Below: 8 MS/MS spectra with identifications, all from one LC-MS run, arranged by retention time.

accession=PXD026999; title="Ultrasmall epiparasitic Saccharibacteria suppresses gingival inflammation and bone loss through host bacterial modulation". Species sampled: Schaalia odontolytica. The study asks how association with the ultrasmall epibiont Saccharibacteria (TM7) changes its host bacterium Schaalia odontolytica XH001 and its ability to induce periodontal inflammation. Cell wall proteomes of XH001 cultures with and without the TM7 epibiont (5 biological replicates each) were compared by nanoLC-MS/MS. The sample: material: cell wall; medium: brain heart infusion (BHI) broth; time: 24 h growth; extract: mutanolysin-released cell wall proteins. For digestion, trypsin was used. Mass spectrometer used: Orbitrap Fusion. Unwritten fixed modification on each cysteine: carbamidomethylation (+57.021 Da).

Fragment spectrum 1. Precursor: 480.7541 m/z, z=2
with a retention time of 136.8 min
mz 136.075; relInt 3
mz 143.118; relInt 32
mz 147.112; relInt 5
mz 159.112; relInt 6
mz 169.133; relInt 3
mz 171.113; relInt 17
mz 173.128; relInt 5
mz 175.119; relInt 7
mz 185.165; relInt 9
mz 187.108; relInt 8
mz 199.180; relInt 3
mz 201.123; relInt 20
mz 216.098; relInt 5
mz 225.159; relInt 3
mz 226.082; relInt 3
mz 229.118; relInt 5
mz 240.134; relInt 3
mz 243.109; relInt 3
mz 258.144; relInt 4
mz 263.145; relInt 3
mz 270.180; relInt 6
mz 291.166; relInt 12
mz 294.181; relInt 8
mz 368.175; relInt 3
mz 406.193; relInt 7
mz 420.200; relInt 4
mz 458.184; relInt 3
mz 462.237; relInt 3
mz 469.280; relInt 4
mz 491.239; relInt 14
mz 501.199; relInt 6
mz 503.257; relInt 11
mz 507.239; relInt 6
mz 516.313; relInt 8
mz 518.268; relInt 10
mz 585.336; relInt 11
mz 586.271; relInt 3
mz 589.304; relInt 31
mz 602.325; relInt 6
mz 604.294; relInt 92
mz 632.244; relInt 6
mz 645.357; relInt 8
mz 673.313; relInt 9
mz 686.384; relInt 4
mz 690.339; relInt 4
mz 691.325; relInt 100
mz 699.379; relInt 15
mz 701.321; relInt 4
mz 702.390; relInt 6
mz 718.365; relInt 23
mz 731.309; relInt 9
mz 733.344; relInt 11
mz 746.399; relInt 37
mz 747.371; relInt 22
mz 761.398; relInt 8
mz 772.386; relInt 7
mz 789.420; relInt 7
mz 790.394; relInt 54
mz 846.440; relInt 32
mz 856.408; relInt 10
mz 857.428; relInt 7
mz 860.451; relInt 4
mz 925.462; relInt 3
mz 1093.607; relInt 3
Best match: GLVSPTDGSK - near certain
Mods: none; Precursor mass error: +1.3 ppm; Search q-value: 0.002; Cleavage: one end was not made by the enzyme
Explained peaks:
147.112	y(1)
291.166	y(3)
406.193	y(4)
507.239	y(5)
604.294	y(6)
691.325	y(7)
790.394	y(8)
171.113	b(2)
270.180	b(3)
673.313	y(7)-H2O
772.386	y(8)-H2O
143.118	a(2)
159.112	internal VS-CO
187.108	internal VS
458.184	internal PTDGS

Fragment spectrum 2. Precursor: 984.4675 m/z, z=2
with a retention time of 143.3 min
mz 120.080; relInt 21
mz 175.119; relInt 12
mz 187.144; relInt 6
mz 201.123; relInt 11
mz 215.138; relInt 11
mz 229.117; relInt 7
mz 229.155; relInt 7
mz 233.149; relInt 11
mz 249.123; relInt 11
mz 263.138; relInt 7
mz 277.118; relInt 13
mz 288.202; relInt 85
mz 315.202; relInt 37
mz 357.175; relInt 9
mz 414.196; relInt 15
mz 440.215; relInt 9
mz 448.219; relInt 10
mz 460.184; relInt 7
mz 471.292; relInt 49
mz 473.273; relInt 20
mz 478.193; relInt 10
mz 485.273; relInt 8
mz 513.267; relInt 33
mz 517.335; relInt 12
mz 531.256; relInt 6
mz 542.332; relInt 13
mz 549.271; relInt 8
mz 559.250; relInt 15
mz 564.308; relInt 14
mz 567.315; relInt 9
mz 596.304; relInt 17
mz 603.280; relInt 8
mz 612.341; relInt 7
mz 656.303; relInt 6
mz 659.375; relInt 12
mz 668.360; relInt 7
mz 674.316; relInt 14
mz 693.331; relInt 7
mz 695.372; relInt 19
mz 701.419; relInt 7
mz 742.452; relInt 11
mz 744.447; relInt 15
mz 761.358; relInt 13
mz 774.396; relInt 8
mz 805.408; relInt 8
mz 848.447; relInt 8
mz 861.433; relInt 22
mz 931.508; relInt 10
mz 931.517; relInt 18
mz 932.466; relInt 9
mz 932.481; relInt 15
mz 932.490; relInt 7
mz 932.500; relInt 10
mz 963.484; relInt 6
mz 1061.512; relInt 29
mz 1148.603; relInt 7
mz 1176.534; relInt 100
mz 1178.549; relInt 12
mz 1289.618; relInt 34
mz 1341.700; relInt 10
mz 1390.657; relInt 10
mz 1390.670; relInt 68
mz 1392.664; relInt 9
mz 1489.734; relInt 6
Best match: FEGGSVTIDEASDSVSAPAK isolated at M+1 - near certain
Mods: none; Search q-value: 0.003
Explained peaks:
315.202	y(3)
473.273	y(5)
659.375	y(7)
774.396	y(8)
861.433	y(9)
932.466	y(10)
1061.512	y(11)
531.256	y(11)++
1176.534	y(12)
1289.618	y(13)
1390.670	y(14)
1489.734	y(15)
277.118	b(2)
478.193	b(5)
201.123	y(2)-NH3
460.184	b(5)-H2O
559.250	b(6)-H2O
249.123	a(2)
187.144	internal TI-CO
215.138	internal TI
229.117	internal ID
120.080	Imm-F

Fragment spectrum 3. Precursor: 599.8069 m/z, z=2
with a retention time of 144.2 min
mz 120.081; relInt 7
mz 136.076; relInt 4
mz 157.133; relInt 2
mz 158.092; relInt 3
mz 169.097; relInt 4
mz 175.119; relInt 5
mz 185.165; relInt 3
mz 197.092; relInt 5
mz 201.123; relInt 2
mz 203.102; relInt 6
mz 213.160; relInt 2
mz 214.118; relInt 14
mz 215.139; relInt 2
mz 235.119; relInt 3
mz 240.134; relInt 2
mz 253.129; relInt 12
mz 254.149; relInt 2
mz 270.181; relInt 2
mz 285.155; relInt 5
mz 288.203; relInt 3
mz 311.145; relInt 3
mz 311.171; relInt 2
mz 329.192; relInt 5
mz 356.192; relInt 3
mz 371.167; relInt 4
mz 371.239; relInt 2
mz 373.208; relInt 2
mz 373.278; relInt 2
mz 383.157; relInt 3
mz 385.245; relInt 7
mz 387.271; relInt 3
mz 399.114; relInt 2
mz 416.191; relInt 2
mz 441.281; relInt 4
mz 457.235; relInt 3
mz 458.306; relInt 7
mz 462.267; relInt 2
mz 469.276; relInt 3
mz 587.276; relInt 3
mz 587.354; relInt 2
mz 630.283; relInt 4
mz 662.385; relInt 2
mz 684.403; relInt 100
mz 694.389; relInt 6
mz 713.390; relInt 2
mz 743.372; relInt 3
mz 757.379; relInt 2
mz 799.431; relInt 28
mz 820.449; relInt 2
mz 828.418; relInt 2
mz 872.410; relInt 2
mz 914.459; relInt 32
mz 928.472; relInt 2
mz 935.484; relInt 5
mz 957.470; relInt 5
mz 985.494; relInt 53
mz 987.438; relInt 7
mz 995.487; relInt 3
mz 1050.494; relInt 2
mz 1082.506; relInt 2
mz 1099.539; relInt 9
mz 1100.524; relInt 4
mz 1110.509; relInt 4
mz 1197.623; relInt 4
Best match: VNADDPEAVIR - near certain
Mods: none; Precursor mass error: +0.2 ppm; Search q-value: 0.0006; Cleavage: one end was not made by the enzyme
Explained peaks:
175.119	y(1)
288.203	y(2)
387.271	y(3)
458.306	y(4)
587.354	y(5)
684.403	y(6)
799.431	y(7)
914.459	y(8)
985.494	y(9)
1099.539	y(10)
214.118	b(2)
285.155	b(3)
158.092	y(1)-NH3
441.281	y(4)-NH3
1082.506	y(10)-NH3
197.092	b(2)-NH3
383.157	b(4)-NH3
185.165	internal VI-CO
213.160	internal VI

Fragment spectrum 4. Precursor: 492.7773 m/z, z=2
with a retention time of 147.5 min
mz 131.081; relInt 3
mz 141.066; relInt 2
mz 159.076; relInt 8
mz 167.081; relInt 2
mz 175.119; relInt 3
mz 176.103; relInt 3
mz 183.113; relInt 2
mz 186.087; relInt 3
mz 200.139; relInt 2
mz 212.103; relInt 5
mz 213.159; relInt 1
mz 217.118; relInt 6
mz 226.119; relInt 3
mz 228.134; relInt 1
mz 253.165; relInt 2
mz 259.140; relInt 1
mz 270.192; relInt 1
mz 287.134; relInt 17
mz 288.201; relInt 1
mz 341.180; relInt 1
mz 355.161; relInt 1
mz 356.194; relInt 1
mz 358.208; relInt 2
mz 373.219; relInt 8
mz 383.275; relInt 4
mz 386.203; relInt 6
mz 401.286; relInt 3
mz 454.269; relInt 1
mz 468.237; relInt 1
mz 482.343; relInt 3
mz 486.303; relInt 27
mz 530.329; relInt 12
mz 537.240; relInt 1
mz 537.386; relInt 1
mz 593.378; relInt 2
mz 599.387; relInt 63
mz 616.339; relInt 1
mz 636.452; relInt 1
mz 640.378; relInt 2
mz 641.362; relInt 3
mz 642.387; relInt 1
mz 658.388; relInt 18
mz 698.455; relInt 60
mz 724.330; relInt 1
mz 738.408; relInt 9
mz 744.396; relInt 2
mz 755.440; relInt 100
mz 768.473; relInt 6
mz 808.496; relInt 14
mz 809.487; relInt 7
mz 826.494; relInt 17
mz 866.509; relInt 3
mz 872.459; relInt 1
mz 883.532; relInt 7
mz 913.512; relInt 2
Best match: ASAPQEILR - near certain
Mods: none; Precursor mass error: +0.1 ppm; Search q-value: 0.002; Cleavage: one end was not made by the enzyme
Explained peaks:
175.119	y(1)
288.201	y(2)
401.286	y(3)
530.329	y(4)
658.388	y(5)
755.440	y(6)
913.512	y(8)
159.076	b(2)
270.192	y(2)-H2O
383.275	y(3)-H2O
640.378	y(5)-H2O
641.362	y(5)-NH3
738.408	y(6)-NH3
141.066	b(2)-H2O
212.103	b(3)-H2O
131.081	a(2)
226.119	internal PQ
355.161	internal PQE

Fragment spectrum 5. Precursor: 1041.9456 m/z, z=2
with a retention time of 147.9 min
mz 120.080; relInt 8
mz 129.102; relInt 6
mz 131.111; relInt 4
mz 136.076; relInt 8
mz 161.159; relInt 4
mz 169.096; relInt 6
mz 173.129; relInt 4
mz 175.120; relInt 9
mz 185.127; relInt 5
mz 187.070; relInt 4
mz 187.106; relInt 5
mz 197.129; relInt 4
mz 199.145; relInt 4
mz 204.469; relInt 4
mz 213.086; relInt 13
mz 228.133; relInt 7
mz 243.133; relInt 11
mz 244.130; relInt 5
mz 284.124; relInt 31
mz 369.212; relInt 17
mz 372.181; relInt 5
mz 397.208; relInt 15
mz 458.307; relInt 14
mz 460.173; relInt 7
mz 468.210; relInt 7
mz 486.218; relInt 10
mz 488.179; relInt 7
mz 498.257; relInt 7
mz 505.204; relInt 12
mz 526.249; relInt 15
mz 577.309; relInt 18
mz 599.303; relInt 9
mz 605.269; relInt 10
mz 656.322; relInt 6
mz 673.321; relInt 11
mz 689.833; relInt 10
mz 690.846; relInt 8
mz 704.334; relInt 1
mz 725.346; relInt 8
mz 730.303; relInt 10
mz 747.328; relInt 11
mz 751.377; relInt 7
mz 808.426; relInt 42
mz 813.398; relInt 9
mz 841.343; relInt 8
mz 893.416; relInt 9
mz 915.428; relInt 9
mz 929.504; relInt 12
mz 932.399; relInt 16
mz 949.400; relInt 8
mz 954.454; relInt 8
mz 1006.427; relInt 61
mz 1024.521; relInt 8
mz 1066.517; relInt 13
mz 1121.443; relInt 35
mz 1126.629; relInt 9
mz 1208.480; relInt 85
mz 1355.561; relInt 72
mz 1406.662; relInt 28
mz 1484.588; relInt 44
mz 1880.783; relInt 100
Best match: TTPDAIEFSDGSQEEWDR - near certain
Mods: none; Precursor mass error: -2.3 ppm; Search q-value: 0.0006; Cleavage: one end was not made by the enzyme
Explained peaks:
175.120	y(1)
605.269	y(4)
949.400	y(7)
1006.427	y(8)
1121.443	y(9)
1208.480	y(10)
1355.561	y(11)
1484.588	y(12)
1880.783	y(16)
486.218	b(5)
599.303	b(6)
932.399	y(16)-NH3++
468.210	b(5)-H2O
185.127	internal AI
187.070	internal DA
213.086	internal PD
243.133	internal IE
284.124	internal PDA
397.208	internal PDAI
526.249	internal PDAIE
673.321	internal PDAIEF
120.080	Imm-F

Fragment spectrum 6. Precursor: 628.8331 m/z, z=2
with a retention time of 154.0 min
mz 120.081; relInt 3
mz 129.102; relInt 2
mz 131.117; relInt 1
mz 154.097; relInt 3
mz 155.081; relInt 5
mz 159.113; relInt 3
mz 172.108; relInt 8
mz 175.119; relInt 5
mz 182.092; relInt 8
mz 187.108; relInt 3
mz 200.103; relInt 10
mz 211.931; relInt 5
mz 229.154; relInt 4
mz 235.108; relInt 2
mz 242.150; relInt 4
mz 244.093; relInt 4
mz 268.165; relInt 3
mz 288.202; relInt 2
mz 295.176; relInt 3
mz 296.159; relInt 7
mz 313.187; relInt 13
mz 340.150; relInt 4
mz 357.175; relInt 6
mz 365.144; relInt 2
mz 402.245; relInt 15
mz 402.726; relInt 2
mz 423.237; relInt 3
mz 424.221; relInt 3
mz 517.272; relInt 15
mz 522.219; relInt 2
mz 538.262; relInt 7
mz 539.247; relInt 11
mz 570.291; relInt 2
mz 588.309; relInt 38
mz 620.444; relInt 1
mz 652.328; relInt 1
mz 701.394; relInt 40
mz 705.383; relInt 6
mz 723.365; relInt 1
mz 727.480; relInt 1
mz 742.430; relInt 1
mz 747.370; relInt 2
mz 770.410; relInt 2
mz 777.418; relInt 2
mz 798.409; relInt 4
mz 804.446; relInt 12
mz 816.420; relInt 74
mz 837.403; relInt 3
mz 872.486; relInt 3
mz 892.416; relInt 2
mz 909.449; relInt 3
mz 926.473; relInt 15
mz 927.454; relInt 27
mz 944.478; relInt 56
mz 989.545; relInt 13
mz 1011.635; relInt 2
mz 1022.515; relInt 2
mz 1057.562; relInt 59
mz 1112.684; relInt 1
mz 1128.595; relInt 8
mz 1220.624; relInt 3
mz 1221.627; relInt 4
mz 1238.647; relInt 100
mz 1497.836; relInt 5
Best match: QALQDLADNLR - near certain
Mods: none; Precursor mass error: -0.3 ppm; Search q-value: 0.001; Cleavage: one end was not made by the enzyme
Explained peaks:
175.119	y(1)
288.202	y(2)
402.245	y(3)
517.272	y(4)
588.309	y(5)
701.394	y(6)
816.420	y(7)
944.478	y(8)
1057.562	y(9)
1128.595	y(10)
200.103	b(2)
313.187	b(3)
798.409	y(7)-H2O
926.473	y(8)-H2O
927.454	y(8)-NH3
182.092	b(2)-H2O
295.176	b(3)-H2O
296.159	b(3)-NH3
423.237	b(4)-H2O
424.221	b(4)-NH3
538.262	b(5)-H2O
539.247	b(5)-NH3
652.328	b(6)-NH3
723.365	b(7)-NH3
837.403	b(8)-H2O
172.108	a(2)
242.150	internal LQ
244.093	internal QD
357.175	internal LQD

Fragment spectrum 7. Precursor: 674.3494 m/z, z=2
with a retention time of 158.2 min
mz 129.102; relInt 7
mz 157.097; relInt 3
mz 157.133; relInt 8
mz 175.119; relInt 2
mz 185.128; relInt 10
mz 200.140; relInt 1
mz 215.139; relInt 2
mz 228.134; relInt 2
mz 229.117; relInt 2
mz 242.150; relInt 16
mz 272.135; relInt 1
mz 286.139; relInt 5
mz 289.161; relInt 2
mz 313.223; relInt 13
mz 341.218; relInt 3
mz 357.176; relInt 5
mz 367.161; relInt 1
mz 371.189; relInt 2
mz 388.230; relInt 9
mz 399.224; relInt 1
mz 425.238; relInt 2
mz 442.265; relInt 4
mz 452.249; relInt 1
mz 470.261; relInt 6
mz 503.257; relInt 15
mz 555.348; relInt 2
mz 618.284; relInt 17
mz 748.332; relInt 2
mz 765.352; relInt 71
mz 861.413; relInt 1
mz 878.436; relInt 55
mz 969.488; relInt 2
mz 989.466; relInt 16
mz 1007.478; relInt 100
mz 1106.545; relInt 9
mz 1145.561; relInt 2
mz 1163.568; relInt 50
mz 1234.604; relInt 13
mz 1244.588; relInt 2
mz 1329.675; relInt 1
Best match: LAGVEIFDDVNR - near certain
Mods: none; Precursor mass error: +0.9 ppm; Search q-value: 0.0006; Cleavage: one end was not made by the enzyme
Explained peaks:
175.119	y(1)
289.161	y(2)
388.230	y(3)
503.257	y(4)
618.284	y(5)
765.352	y(6)
878.436	y(7)
1007.478	y(8)
1106.545	y(9)
1163.568	y(10)
1234.604	y(11)
185.128	b(2)
242.150	b(3)
341.218	b(4)
470.261	b(5)
272.135	y(2)-NH3
748.332	y(6)-NH3
861.413	y(7)-NH3
989.466	y(8)-H2O
1145.561	y(10)-H2O
452.249	b(5)-H2O
157.133	a(2)
313.223	a(4)
442.265	a(5)
129.102	internal GV-CO
157.097	internal GV
228.134	internal AGV
229.117	internal VE
286.139	internal GVE
357.176	internal AGVE
399.224	internal GVEI

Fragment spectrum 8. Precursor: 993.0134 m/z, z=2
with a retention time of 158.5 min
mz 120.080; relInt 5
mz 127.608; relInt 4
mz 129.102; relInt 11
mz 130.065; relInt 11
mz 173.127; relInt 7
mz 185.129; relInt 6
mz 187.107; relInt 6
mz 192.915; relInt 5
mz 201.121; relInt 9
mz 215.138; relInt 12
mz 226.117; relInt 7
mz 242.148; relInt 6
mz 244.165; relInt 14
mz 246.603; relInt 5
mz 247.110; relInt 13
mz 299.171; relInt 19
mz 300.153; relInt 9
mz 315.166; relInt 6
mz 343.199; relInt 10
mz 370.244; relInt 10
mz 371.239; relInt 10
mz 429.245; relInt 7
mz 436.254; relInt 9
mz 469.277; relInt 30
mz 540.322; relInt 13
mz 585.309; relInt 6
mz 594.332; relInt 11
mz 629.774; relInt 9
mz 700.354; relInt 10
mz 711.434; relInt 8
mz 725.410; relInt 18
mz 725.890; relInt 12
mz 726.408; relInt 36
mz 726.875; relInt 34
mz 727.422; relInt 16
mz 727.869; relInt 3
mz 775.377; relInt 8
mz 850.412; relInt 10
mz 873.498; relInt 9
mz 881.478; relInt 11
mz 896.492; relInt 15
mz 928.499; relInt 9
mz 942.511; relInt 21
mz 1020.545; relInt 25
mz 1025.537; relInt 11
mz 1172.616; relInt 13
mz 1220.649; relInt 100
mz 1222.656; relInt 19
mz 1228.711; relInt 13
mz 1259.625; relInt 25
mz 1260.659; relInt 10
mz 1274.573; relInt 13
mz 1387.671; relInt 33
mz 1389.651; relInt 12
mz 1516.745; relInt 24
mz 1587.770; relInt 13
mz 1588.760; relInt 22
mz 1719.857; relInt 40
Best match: LANVAEGASFEWGLAPQPK - near certain
Mods: none; Precursor mass error: +3.4 ppm; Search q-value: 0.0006; Cleavage: one end was not made by the enzyme
Explained peaks:
244.165	y(2)
540.322	y(5)
896.492	y(8)
1025.537	y(9)
1172.616	y(10)
1259.625	y(11)
1587.770	y(15)
185.129	b(2)
299.171	b(3)
469.277	b(5)
1516.745	b(15)
129.102	y(1)-H2O
242.148	internal GLA
300.153	internal VAE
120.080	Imm-F